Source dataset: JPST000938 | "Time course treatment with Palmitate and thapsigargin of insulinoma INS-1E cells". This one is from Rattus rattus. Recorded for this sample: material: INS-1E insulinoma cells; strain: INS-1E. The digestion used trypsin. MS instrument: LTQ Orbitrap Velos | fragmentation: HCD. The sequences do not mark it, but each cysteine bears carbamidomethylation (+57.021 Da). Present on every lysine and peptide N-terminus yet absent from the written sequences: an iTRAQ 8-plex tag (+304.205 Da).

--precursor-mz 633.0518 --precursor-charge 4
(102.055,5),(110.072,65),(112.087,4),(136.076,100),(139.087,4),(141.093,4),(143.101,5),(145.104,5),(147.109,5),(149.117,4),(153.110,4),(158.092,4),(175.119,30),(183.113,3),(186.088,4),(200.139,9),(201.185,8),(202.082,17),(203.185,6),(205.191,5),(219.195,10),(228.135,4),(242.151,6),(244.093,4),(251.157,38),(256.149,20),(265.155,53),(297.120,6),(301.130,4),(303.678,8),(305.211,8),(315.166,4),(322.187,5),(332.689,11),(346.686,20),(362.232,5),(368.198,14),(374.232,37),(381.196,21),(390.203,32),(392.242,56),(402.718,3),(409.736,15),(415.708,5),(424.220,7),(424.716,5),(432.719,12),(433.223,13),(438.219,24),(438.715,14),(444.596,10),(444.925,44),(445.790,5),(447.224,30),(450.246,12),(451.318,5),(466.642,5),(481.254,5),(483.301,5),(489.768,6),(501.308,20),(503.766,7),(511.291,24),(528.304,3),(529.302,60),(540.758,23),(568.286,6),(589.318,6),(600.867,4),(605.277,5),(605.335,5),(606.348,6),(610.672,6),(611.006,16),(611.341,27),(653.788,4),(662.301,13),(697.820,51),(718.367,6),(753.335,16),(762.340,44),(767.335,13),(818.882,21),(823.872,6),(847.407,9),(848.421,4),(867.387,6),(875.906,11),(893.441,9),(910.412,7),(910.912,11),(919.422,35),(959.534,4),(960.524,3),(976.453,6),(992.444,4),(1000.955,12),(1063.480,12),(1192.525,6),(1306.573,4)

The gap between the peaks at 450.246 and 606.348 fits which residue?
The step is 156.102; arginine (R) has residue mass 156.101 and matches it.

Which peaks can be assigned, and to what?
175.119 is y1; 322.187 is y2; 450.246 is y3; 606.348 is y4; 303.678 is y4(2+); 368.198 is y5(2+); 432.719 is y6(2+); 540.758 is y8(2+); 605.277 is y9(2+); 662.301 is y10(2+); 697.820 is y11(2+); 762.340 is y12(2+); 818.882 is y13(2+); 875.906 is y14(2+); 919.422 is y15(2+); 1000.955 is y16(2+); 392.242 is b1; 529.302 is b2; 265.155 is b2(2+); 346.686 is b3(2+); 390.203 is b4(2+); 893.441 is b5; 447.224 is b5(2+); 503.766 is b6(2+); 568.286 is b7(2+); 158.092 is y1-NH3; 433.223 is y3-NH3; 589.318 is y4-NH3; 718.367 is y5-NH3; 847.407 is y6-NH3; 976.453 is y7-NH3; 1063.480 is y8-NH3; 1192.525 is y9-NH3; 1306.573 is y10-NH3; 653.788 is y10-NH3(2+); 753.335 is y12-H2O(2+); 867.387 is y14-NH3(2+); 910.412 is y15-H2O(2+); 910.912 is y15-NH3(2+); 992.444 is y16-NH3(2+); 511.291 is b2-H2O; 256.149 is b2-H2O(2+); 381.196 is b4-H2O(2+); 438.219 is b5-H2O(2+); 438.715 is b5-NH3(2+); 501.308 is a2; 186.088 is internal AN; 200.139 is internal NI-CO; 202.082 is internal SN; 228.135 is internal NI; 244.093 is internal NE; 301.130 is internal HY; 315.166 is internal SNI; 102.055 is E immonium; 110.072 is H immonium; 112.087 is R-NH3 immonium; 136.076 is Y immonium; 305.211 is whole tag; 848.421 is y6-NH3 isotope

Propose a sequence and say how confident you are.
SHYSNIEANESEEERQFR (99%)

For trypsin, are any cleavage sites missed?
1, on the C-terminal side of R15.

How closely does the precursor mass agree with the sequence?
Theory gives m/z 633.0531; the error is then -2.1 ppm.